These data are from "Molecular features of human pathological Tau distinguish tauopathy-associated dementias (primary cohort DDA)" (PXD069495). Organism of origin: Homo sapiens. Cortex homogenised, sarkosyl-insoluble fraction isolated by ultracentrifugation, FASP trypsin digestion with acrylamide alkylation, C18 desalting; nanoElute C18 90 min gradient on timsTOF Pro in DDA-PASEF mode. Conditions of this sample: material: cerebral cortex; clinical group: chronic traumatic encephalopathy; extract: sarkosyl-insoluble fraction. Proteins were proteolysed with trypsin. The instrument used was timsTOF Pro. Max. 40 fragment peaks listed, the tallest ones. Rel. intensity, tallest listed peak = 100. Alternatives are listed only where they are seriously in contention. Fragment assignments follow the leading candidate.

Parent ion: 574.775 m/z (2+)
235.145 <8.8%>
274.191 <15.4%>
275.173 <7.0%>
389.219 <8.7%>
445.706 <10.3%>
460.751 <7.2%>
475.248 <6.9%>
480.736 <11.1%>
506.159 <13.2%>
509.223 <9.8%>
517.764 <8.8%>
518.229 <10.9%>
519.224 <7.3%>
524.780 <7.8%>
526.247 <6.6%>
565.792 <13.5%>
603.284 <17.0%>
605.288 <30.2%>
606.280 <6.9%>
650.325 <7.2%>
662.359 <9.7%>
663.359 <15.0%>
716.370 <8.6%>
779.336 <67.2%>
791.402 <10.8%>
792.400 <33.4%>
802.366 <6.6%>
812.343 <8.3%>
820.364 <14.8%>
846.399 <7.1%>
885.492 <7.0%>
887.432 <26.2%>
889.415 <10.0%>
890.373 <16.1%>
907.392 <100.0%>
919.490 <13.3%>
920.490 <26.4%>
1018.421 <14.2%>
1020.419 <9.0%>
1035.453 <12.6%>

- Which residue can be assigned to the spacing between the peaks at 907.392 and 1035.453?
  The interval measures 128.061 and matches glutamine (Q), residue mass 128.059.

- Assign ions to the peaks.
  274.19	y2 +VR
389.22	y3 +D
605.29	y5 +TD
779.34	y6 +C[Propionamide]
907.39	y7 +Q
1035.45	y8 +Q
518.23	y8^2
890.37	y7-NH3
1018.42	y8-NH3
509.22	y8-H2O^2
526.25	b4-H2O
506.16	internal C[Propionamide]TDD

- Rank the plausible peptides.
  IQQC[Propionamide]TDDVR, 99%